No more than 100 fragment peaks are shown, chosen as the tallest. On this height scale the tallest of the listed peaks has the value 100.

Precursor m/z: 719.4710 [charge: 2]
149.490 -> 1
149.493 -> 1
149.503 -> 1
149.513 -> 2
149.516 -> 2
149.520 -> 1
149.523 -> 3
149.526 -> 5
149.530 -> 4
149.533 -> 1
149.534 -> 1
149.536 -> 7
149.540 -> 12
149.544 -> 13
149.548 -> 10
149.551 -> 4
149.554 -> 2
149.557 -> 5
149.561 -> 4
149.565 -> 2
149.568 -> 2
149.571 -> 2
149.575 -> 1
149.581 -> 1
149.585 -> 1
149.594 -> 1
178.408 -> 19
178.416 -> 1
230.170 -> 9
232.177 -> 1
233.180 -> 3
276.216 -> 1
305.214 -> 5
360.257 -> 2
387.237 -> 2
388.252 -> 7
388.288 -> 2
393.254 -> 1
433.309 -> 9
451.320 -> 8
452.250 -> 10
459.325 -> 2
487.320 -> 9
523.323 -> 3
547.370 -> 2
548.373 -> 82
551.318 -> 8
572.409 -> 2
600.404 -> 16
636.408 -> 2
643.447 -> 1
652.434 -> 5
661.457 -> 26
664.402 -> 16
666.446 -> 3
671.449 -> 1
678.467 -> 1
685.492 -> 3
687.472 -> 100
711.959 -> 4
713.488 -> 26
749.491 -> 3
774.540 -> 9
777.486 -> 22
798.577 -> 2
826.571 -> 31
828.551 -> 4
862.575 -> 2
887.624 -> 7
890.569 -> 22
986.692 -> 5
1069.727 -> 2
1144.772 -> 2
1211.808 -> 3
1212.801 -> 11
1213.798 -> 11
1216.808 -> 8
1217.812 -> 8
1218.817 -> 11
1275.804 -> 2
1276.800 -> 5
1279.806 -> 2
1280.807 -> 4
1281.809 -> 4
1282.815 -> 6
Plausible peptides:
#1 (+304.21)-M(+15.99)VLILPK(+304.21) (confidence 0.99)
PTMs: a TMTpro tag on the N-terminus, oxidation on M1 and a TMTpro tag on K7
Formula: C55[13C]14H122N10[15N]4O15S
Calculated mass: 1436.9286 Da
Precursor mass error: -0.8 ppm
Explained intensity: 63%
Backbone bonds with an ion: 6 of 6
Peptide ends: one end was not made by the enzyme
What each peak is: y1 (451.320) | y2 (548.373) | y3 (661.457) | y4 (774.540) | y5 (887.624) | y6 (986.692) | b1 (452.250) | b2 (551.318) | b3 (664.402) | b4 (777.486) | b5 (890.569) | y1-H2O (433.309) | y3-H2O (643.447) | b2-CH4SO (487.320) | b3-CH4SO (600.404) | b4-CH4SO (713.488) | b5-CH4SO (826.571) | a2 (523.323) | a3 (636.408) | a4 (749.491) | a5 (862.575) | precursor-CH4SO++ (687.472) | intact tag (305.214)

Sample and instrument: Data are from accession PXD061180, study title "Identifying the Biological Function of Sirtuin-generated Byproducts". The sample was sourced from Homo sapiens. Recorded for this sample: strain: HCT116; material: cell lysate; extract: soluble fraction after 48-58 °C heat gradient; multiplexed treatments: water control, O-acetyl-ADP-ribose, ADP-ribose, nicotinamide, NAD, AMP (1 mM each). Digestion enzyme: trypsin. MS/MS on Orbitrap Fusion Lumos, fragmentation by HCD.